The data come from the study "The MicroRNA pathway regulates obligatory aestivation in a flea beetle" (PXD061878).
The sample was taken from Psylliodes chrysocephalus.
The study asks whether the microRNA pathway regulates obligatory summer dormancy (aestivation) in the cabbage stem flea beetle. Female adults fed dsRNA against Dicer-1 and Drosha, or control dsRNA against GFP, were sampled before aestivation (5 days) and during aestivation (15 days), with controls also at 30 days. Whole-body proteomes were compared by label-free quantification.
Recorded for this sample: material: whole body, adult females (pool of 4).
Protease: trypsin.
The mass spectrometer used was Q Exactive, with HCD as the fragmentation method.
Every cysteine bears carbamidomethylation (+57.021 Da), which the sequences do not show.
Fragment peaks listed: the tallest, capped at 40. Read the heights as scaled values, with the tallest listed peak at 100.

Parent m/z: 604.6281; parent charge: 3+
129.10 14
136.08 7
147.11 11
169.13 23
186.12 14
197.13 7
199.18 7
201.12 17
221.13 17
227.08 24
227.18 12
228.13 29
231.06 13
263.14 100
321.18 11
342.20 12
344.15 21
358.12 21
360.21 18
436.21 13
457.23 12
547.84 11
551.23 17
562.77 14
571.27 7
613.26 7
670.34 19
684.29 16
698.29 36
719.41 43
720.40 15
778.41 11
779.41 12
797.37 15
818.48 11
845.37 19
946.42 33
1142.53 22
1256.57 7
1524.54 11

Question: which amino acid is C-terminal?
Lysine, i.e. K.

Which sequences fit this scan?
DDILNVPVTFFDDSSK, probability 0.99

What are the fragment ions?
[(147.11, "y1"), (321.18, "y3"), (436.21, "y4"), (551.23, "y5"), (698.29, "y6"), (845.37, "y7"), (946.42, "y8"), (1142.53, "y10"), (231.06, "b2"), (344.15, "b3"), (457.23, "b4"), (571.27, "b5"), (670.34, "b6"), (129.10, "y1-H2O"), (562.77, "y10-H2O++"), (342.20, "internal-DIL")]

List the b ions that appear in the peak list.
b2, b3, b4, b5 and b6.